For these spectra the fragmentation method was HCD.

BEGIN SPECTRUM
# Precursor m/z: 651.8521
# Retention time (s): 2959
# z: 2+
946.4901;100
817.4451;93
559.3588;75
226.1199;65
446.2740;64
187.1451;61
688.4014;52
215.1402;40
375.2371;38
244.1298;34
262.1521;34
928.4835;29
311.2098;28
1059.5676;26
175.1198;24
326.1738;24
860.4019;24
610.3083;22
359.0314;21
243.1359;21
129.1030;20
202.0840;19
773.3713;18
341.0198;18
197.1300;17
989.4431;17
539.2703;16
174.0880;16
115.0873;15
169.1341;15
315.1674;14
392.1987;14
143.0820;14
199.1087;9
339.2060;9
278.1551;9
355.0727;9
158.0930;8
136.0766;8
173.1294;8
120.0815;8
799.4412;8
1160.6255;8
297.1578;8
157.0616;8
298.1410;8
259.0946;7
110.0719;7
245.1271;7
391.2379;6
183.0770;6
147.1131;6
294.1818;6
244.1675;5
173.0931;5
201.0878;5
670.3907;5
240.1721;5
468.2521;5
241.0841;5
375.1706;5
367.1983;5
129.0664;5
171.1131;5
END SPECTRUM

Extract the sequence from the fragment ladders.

The precursor, m/z 651.8521 with charge state 2+, has neutral mass 1301.690 Da.

Reading the y ions from the C-terminus, with water plus a proton (19.018) as the start:
y1 175.1198: +156.1020 = R
y2 262.1521: +87.0323 = S
y3 375.2371: +113.0850 = L/I
y4 446.2740: +71.0369 = A
y5 559.3588: +113.0848 = L/I
y6 688.4014: +129.0426 = E
y7 817.4451: +129.0437 = E
y8 946.4901: +129.0450 = E
y9 1059.5676: +113.0775 = L/I
y10 1160.6255: +101.0579 = T
Delta mass, final y ion to intact peptide (MH+): 142.07 = perhaps A + A

Series: b; read from: N-terminus; start: a proton (1.007):
b2 143.0820: +142.0747 = perhaps A + A
b3 244.1298: +101.0478 = T

That gives [142.0747 Da]TLEEELALSR; these steps do not settle the rest. L stands for leucine or isoleucine, which have the same mass.

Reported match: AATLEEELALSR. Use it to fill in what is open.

Gap 142.0747 -> AA (142.074)
Whole peptide: calculated 1301.683 Da, measured 1301.690.

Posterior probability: 99%
Ions assigned: y(1) = 175.1198, y(2) = 262.1521, y(3) = 375.2371, y(4) = 446.2740, y(5) = 559.3588, y(6) = 688.4014, y(7) = 817.4451, y(8) = 946.4901, y(9) = 1059.5676, y(10) = 1160.6255, b(2) = 143.0820, b(3) = 244.1298, y(1)-NH3 = 158.0930, y(2)-NH3 = 245.1271, y(6)-H2O = 670.3907, y(7)-H2O = 799.4412, y(8)-H2O = 928.4835, b(3)-H2O = 226.1199, b(4)-H2O = 339.2060, b(5)-H2O = 468.2521, a(2) = 115.0873, internal AT = 173.0931, internal TL-CO = 187.1451, internal TL-H2O = 197.1300, internal TL = 215.1402, internal EE-H2O = 241.0841, internal LE = 243.1359, internal EE = 259.0946